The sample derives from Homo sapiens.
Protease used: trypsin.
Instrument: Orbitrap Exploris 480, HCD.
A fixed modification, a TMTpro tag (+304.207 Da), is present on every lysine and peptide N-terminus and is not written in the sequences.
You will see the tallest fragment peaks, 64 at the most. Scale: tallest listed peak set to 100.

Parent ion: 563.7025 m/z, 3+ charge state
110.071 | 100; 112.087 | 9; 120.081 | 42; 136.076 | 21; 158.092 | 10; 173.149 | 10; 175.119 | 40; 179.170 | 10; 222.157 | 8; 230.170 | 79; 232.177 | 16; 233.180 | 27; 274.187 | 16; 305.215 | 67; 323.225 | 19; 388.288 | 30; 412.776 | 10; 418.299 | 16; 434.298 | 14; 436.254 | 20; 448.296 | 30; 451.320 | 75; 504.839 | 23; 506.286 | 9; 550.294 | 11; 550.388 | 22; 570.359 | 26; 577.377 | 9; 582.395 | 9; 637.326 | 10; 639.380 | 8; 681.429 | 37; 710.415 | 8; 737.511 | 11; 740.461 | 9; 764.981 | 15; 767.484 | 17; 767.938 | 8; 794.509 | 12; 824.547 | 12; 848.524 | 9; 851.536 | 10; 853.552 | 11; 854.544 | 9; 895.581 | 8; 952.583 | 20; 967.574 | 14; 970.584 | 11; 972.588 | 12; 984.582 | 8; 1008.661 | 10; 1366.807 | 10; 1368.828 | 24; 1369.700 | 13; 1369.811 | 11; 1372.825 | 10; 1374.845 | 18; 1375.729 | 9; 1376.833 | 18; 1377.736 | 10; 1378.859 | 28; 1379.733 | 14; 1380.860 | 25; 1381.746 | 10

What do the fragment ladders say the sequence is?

The precursor ion (m/z 563.7025, charge 3+) has a neutral mass of 1688.086 Da.

y-ion series, C-terminus onward, starting at 19.018 (water plus a proton):
y1 451.320: +432.302 = K(+304.21)
y2 550.388: +99.068 = V
y3 681.429: +131.041 = M
y4 794.509: +113.080 = L/I
y6 952.583: +158.074 = perhaps A + S, or G + T (order unknown)
Going from the last y ion to the whole peptide (MH+): 736.51 = K(+304.21) with the terminal +304.21

Reading the b ions from the N-terminus, with a proton (1.007) as the start:
b1 737.511: +736.504 = K(+304.21) with the terminal +304.21
b2 824.547: +87.036 = S
b3 895.581: +71.034 = A
b4 1008.661: +113.080 = L/I
Subtracting water and the last b ion from MH+: 662.42 = a gap of unknown composition

This spectrum was matched to KSAIMVK, which has a computed mass of 1688.084 Da. These steps cannot tell L from I.

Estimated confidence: 99%
Fragment ions: tag ion 305.215, b2++ 412.776, y1-NH3+ 434.298, b3++ 448.296, y1+ 451.320, b4++ 504.839, y2+ 550.388, b5++ 570.359, y3+ 681.429, b1+ 737.511, y4+ 794.509, b2+ 824.547, y5-NH3+ 848.524, b3+ 895.581, y6+ 952.583, b4+ 1008.661